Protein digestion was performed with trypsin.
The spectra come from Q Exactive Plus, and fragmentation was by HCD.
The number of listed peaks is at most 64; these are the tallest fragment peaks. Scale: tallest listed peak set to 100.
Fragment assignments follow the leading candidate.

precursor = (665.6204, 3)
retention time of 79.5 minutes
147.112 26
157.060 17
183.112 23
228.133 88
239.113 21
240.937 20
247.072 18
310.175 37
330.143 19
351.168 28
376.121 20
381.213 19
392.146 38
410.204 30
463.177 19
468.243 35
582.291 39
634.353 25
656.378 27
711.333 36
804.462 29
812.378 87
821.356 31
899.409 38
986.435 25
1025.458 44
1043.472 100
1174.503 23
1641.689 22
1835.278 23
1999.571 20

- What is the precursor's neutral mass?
  1993.839 Da [(m/z − 1.00728) × 3].

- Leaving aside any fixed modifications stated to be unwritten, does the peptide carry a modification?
  The answer is no.

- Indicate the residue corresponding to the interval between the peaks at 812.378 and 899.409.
  That is a gap of 87.031, so it matches serine (S) (residue mass 87.032).

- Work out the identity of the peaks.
  147.112 -> y1 +K | 310.175 -> y2 +Y | 381.213 -> y3 +A | 468.243 -> y4 +S | 582.291 -> y5 +N | 711.333 -> y6 +E | 812.378 -> y7 +T | 899.409 -> y8 +S | 986.435 -> y9 +S | 1043.472 -> y10 +G | 1174.503 -> y11 +M | 228.133 -> b2 +LN | 821.356 -> b7 | 1025.458 -> y10-18 | 392.146 -> internal-DEF

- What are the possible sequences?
  LNMDEFAMGSSTENSAYK
Reliability: firm, 99%

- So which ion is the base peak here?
  Assignment for m/z 1043.472: y10, i.e. the last 10 residues (GSSTENSAYK), charge 1+.

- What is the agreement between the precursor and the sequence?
  With a calculated m/z of 665.6205, the error comes to -0.2 ppm.